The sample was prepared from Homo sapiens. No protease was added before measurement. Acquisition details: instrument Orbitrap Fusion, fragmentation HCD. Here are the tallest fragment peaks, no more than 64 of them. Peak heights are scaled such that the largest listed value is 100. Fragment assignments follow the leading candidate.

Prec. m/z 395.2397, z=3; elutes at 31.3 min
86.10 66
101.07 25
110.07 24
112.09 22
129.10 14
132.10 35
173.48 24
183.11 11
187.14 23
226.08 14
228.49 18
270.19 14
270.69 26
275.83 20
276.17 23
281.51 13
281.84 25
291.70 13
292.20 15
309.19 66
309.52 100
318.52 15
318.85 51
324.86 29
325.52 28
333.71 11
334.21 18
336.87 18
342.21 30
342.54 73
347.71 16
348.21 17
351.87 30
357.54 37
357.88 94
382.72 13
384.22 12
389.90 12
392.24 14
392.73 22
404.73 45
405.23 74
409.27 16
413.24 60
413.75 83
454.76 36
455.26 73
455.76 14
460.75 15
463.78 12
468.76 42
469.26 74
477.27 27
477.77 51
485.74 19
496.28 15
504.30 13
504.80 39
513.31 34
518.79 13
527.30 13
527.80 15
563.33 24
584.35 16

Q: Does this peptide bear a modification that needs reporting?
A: No, nothing to report.

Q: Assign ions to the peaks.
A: {"132.10": "y1", "270.19": "b2", "291.70": "b4++", "413.24": "b6++", "477.27": "b7++", "455.26": "y4-H2O", "409.27": "b3-NH3", "347.71": "b5-NH3++", "404.73": "b6-NH3++", "468.76": "b7-NH3++", "86.10": "imm. L/I", "101.07": "imm. Q", "112.09": "imm. R-NH3"}

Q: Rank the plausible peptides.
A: RLRRENQVL
Confidence in the match: 99%

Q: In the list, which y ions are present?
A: y1.

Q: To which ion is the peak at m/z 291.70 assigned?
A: m/z 291.70 is b4++: the first 4 residues (RLRR), charge 2+.

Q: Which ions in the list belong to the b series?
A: b2, b4, b6 and b7.